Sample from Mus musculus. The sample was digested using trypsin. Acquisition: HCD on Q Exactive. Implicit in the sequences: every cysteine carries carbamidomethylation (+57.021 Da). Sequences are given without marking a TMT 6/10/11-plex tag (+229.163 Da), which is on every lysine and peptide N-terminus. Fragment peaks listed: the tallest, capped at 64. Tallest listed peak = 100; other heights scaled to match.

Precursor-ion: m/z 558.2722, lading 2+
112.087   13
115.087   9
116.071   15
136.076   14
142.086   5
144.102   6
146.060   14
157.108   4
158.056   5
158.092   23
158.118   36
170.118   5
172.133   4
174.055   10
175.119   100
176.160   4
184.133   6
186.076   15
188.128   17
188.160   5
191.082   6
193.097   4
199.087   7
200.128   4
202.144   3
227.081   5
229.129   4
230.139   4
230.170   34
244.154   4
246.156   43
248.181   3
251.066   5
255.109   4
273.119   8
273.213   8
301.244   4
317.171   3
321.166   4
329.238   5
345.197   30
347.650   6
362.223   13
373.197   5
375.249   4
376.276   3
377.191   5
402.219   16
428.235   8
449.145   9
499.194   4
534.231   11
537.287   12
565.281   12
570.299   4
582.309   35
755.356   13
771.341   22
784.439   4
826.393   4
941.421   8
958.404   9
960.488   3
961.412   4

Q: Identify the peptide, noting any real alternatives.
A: DGYW(+3.99)ADR
Match confidence: very likely

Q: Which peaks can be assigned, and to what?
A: 175.119 (y1), 230.170 (tag ion), 345.197 (b1), 158.092 (y1-NH3), 771.341 (y6), 402.219 (b2), 136.076 (Y immonium), 112.087 (R-NH3 immonium), 755.356 (b4), 537.287 (a3), 565.281 (b3), 534.231 (y4-NH3), 273.119 (y2-NH3), 941.421 (b6), 157.108 (y1-H2O), 826.393 (b5)